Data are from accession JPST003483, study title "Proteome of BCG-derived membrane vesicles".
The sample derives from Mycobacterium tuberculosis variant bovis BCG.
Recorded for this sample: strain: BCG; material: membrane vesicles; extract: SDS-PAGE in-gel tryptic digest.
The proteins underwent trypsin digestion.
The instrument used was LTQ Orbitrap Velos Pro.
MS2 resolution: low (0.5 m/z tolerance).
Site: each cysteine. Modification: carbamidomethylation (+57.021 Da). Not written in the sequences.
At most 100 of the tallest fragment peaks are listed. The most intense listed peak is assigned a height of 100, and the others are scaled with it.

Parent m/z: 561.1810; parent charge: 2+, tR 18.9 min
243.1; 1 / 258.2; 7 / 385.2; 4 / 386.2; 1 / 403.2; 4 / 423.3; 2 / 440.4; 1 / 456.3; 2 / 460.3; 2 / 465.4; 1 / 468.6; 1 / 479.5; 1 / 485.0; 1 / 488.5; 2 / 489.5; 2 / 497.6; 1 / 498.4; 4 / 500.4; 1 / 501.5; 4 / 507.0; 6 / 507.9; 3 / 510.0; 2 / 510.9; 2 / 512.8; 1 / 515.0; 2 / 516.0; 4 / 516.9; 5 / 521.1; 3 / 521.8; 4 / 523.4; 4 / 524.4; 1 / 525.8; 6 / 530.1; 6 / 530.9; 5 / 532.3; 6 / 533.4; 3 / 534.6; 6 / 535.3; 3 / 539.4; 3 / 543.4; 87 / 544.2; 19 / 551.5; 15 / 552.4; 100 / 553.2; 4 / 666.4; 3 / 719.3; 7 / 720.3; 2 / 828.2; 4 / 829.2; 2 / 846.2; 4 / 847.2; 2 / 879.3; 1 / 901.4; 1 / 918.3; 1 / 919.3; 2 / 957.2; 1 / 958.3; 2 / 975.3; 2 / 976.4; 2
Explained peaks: y(4) at 551.5, y(5) at 719.3, b(3) at 403.2, b(6) at 846.2, y(2)-H2O at 258.2, b(3)-H2O at 385.2, b(6)-H2O at 828.2, precursor-H2O++ at 552.4, y(5) isotope at 720.3, b(6) isotope at 847.2
Assignment: QNCDQFEK and an iron(III) ion in place of three protons (+52.911 Da), position not fixed by the fragments (strong, 90%)
Observed mass: 1120.347 Da